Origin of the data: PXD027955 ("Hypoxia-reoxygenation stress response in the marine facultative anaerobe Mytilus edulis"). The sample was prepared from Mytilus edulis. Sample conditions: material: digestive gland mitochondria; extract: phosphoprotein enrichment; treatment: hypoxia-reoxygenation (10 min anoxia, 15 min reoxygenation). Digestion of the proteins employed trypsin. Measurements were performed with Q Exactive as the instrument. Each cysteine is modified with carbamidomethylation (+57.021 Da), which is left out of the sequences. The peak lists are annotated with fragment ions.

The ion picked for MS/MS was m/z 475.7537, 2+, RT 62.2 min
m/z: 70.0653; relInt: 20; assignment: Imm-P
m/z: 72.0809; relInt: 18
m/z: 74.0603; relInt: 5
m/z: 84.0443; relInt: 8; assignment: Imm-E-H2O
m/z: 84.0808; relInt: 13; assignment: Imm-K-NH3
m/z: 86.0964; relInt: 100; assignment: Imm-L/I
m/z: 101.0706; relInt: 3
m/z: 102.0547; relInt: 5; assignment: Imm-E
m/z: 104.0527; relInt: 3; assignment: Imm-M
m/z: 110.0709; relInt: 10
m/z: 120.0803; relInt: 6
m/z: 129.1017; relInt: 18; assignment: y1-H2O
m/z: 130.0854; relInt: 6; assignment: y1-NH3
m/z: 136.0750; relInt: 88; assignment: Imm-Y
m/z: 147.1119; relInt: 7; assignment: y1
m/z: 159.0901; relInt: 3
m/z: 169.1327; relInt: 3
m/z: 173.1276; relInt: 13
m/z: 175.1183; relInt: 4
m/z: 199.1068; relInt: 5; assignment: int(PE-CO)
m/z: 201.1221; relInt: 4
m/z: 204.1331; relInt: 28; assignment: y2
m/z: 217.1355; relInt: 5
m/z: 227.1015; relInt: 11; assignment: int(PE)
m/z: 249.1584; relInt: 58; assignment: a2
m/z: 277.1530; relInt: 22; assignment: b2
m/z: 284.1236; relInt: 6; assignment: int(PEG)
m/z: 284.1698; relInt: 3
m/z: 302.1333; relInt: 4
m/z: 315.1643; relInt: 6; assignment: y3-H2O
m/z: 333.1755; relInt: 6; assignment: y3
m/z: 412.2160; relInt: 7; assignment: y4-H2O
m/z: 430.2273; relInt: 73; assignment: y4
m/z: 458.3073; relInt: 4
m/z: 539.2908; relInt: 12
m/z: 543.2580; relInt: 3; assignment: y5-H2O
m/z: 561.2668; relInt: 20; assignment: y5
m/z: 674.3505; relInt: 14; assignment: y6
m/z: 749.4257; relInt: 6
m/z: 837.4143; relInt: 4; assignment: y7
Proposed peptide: LYIMPEGK
Certainty: confident
Other possibilities: -
Calculated monoisotopic mass: 949.4943 Da; Mass error: -1.5 ppm; Explained intensity: 84%; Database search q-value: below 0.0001; Source protein: BPHL (MEDL_25246, A0A8S3RQD6); Protein's organism: Mytilus edulis; Neutral mass: 949.493 Da; Order not fixed by the main ion series: none